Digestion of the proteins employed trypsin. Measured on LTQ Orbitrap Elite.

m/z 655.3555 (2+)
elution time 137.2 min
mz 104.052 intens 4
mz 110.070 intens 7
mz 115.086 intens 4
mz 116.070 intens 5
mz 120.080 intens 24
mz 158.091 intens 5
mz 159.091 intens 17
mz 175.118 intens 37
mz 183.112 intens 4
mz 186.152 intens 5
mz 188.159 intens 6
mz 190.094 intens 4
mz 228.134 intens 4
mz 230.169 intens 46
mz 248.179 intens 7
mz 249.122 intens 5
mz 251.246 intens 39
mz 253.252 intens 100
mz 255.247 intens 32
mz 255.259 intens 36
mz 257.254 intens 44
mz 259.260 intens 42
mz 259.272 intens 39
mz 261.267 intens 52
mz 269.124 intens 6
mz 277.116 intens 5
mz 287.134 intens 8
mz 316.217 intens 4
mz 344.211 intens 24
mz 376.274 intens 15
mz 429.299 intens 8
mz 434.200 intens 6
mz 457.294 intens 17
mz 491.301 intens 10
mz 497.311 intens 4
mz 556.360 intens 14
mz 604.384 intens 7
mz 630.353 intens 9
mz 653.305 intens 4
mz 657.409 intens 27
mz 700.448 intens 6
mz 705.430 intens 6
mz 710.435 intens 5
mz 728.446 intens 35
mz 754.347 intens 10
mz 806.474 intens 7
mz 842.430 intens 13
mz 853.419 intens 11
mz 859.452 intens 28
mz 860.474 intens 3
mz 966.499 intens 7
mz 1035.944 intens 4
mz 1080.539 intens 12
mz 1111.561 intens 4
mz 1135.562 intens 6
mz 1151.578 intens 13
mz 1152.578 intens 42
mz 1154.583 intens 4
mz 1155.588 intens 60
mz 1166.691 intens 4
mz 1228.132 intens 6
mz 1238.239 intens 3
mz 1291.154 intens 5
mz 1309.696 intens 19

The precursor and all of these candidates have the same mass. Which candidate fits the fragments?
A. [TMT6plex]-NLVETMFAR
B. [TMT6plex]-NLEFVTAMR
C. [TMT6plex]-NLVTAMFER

Candidate C. Compare the matched b and y ions: 7 for A, 5 for B and 10 for C.

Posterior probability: 99%
Peaks accounted for: whole tag 230.169, y1 175.118, b5 728.446, b4 657.409, immonium F 120.080, b1 344.211, b2 457.294, b3 556.360, y7 853.419, y6 754.347, y2-NH3 287.134, a2 429.299, y8 966.499, a5 700.448, y3-NH3 434.200, y1-NH3 158.091, b5-H2O 710.435, a1 316.217, y5 653.305, immonium M 104.052
Another precursor seems to contribute: [TMT6plex]-NRFPDIWTTIDK[TMT6plex], charge 3, m/z 655.37; its peaks: y1 376.274, y2 491.301, y3 604.384, y4 705.430, y5 806.474, b5 859.452